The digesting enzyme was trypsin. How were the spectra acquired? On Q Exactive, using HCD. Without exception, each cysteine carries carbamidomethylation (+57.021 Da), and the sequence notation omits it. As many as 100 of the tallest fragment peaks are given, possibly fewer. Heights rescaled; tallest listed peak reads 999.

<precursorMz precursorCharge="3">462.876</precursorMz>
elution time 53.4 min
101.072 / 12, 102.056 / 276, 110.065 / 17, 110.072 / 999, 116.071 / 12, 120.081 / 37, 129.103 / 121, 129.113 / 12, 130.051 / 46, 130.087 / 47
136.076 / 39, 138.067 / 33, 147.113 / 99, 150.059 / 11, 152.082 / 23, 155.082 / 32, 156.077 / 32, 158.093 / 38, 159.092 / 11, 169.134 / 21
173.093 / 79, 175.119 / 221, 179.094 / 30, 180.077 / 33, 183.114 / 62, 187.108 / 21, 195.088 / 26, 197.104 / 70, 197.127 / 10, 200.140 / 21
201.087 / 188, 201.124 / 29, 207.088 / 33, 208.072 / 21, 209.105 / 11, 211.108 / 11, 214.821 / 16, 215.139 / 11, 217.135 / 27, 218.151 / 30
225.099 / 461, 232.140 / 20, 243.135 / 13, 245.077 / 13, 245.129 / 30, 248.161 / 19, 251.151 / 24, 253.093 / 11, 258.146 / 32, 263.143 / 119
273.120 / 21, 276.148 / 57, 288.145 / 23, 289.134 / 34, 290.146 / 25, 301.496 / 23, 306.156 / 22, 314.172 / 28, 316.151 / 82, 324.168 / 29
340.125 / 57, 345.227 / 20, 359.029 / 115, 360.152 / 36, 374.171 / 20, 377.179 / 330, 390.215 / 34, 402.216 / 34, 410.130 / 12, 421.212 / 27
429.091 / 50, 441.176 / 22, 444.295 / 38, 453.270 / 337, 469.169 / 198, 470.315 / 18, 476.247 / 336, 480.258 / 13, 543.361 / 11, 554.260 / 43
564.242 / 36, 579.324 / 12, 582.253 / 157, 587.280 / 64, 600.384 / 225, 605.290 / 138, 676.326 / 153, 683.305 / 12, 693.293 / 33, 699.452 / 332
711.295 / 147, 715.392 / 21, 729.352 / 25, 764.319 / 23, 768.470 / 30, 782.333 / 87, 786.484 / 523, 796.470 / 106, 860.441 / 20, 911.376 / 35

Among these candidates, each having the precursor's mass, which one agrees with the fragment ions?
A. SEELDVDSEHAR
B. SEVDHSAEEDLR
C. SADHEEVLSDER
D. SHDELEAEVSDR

D fits best. b and y ions matched in the spectrum: 1 for A, 2 for B, 1 for C and 13 for D.

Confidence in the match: 99%
Assignments:
  110.072 Imm-H
  225.099 b2
  476.247 y4
  377.179 y3
  102.056 Imm-E
  175.119 y1
  469.169 b4
  201.087 internal EA
  582.253 b5
  676.326 y6
  711.295 b6
  605.290 y5
  782.333 b7
  316.151 internal EVS
  173.093 internal EA-CO
  197.104 a2
  587.280 y5-H2O
  340.125 b3
  554.260 a5
  158.093 y1-NH3
  564.242 b5-H2O
  360.152 y3-NH3
  911.376 b8
  207.088 b2-H2O
  314.172 internal LEA
  290.146 y2
  764.319 b7-H2O
  441.176 a4
  187.108 internal VS
  273.120 y2-NH3
  243.135 internal EL
  245.077 internal DE
  683.305 a6
  129.113 Imm-R
  253.093 internal HD
  215.139 internal EL-CO
Apparently also in the isolation window: HSVGVVIGR (2+), giving y2 232.140, b3 324.168, y3 345.227, y4 444.295, b5 480.258, y5 543.361, b6 579.324, y6 600.384, y7 699.452, y8 786.484